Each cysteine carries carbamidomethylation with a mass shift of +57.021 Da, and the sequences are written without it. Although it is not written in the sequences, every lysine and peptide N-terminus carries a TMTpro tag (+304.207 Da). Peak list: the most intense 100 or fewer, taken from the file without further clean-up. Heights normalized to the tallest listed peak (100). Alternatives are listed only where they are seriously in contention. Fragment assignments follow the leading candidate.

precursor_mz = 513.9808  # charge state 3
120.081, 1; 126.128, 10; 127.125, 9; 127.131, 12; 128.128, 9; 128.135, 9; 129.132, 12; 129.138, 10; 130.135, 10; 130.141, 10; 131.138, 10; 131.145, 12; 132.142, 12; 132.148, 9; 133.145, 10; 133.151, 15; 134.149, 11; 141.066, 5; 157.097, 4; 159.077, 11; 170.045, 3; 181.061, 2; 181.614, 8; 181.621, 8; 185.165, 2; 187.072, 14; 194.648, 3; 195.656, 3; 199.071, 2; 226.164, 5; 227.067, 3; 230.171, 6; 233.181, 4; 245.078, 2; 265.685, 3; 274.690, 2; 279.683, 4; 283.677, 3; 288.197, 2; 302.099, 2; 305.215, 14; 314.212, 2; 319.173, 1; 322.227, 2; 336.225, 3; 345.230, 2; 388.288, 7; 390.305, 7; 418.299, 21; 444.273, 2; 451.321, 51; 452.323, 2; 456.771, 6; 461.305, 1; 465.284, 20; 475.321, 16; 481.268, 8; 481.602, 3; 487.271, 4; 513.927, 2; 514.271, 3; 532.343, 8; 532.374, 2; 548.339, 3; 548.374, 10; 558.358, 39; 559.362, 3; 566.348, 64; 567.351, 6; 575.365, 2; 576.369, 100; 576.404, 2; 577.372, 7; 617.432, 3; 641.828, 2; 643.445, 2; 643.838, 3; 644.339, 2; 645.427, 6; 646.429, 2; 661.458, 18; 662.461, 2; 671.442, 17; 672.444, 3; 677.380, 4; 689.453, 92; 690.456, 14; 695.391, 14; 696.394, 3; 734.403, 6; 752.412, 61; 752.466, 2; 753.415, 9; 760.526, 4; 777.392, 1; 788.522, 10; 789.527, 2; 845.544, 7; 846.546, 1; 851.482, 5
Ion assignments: y1 +K (451.32) | y1^2 (226.16) | y2 +D (566.35) | y2^2 (283.68) | y3 +E (695.39) | y4 +G (752.41) | y5 +V (851.48) | b1 +I (418.30) | b2 +G (475.32) | b3 +T (576.37) | b4 +L (689.45) | b5 +V (788.52) | b6 +G (845.54) | y2-H2O (548.34) | y3-H2O (677.38) | y4-H2O (734.40) | b3-H2O (558.36) | b4-H2O (671.44) | a1 (390.31) | a3 (548.37) | a4 (661.46) | a5 (760.53) | GT-H2O internal (141.07) | VG internal (157.10) | GT internal (159.08) | GE internal (187.07) | ED-H2O internal (227.07) | ED internal (245.08) | GED internal (302.10) | intact tag (305.22) | reporter ion (126.13) | reporter ion (127.13) | reporter ion (127.13) | reporter ion (128.13) | reporter ion (128.14) | reporter ion (129.13) | reporter ion (129.14) | reporter ion (130.14) | reporter ion (130.14) | reporter ion (131.14) | reporter ion (131.15) | reporter ion (132.14) | reporter ion (132.15) | reporter ion (133.15) | reporter ion (133.15) | reporter ion (134.15) | y1+i (452.32) | b3-H2O+i (559.36) | y2+i (567.35) | b3+i (577.37) | a4+i (662.46) | b4-H2O+i (672.44) | b4+i (690.46) | y3+i (696.39) | y4+i (753.42) | b5+i (789.53) | b6+i (846.55)
Match: IGTLVGEDK (prob. 99%)
PTMs: only the fixed ones | Calculated mass: 1538.9165 Da | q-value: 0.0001 | Source protein: NADH dehydrogenase [ubiquinone] 1 alpha subcomplex subunit 12 (Ndufa12, Q7TMF3) | Position in protein: 35-43 | Species: Mus musculus | Observed mass: 1538.921 Da | Order taken from the database: none

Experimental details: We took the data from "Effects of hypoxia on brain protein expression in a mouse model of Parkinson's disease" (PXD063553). The sample was prepared from Mus musculus. Sample conditions: strain: C57BL/6J; material: substantia nigra; extract: phosphopeptide enrichment (Fe-NTA); method: TMTpro multiplex, Orbitrap LC-MS/MS; mixed conditions: alpha-synuclein monomer or preformed fibril injection, normoxia (21% oxygen) or hypoxia (11% oxygen). Proteolysis was carried out with trypsin. Precursors were fragmented using HCD.